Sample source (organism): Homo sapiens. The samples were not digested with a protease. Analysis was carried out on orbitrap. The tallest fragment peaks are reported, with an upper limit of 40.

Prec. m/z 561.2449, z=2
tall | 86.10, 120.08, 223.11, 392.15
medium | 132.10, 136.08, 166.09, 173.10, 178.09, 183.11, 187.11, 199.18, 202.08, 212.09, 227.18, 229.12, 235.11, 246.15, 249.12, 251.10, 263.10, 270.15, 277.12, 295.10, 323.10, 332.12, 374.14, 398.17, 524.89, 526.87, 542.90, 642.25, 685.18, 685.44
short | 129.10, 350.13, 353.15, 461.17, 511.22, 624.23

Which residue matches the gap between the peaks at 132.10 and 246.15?
Subtraction gives 114.05, which matches the residue mass of asparagine (N) (114.04).

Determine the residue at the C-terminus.
Leucine or isoleucine (L/I).

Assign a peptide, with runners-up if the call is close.
SYFEDFSNI, 0.99

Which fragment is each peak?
[(223.11, "a2"), (86.10, "immonium L/I"), (120.08, "immonium F"), (392.15, "internal-FED"), (251.10, "b2"), (136.08, "immonium Y"), (132.10, "y1"), (277.12, "internal-FE"), (235.11, "internal-FS"), (398.17, "b3"), (249.12, "internal-FE-CO"), (229.12, "y2-NH3"), (263.10, "internal-DF"), (202.08, "internal-SN"), (246.15, "y2"), (332.12, "internal-DFS-H2O"), (374.14, "internal-FED-H2O"), (624.23, "b5-H2O"), (350.13, "internal-DFS")]

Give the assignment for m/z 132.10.
That's y1 at m/z 132.10, in other words the last residue (I), charge 1+.